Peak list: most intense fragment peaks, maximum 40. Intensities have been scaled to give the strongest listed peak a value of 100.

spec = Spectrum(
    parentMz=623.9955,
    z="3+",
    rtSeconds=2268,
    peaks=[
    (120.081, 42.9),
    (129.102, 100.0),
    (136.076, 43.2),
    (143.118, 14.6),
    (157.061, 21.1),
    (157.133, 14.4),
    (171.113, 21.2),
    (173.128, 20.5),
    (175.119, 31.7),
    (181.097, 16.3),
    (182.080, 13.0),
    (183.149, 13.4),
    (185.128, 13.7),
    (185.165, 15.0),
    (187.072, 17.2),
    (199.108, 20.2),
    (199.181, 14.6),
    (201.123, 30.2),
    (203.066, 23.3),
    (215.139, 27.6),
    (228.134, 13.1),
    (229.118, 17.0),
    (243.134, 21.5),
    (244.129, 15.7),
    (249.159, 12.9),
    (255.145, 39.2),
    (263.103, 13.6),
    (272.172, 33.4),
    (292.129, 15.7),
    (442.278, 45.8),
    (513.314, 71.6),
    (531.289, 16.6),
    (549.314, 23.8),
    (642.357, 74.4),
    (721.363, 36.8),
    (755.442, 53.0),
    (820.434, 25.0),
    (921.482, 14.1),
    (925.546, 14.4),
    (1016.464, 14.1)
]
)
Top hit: SDGSNDKIQAVIEAGIPR - secure
Elemental formula: C78H132N24O29 | Theoretical neutral mass: 1868.9592 Da | Mass error: +2.9 ppm | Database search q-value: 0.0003 | Specificity: one end was not made by the enzyme | Stretches of unproven order: S1-D2, G3-Q9, G15-I16
Fragment ions:
y(1)	175.119
y(2)	272.172
y(4)	442.278
y(5)	513.314
y(6)	642.357
y(7)	755.442
y(9)	925.546
b(2)	203.066
b(10)	1016.464
y(2)-NH3	255.145

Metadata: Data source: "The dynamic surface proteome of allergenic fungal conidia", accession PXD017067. Experimental condition: organism: Alternaria alternata; material: resting conidia. The peptides come from proteins digested with trypsin. Instrument | Q Exactive.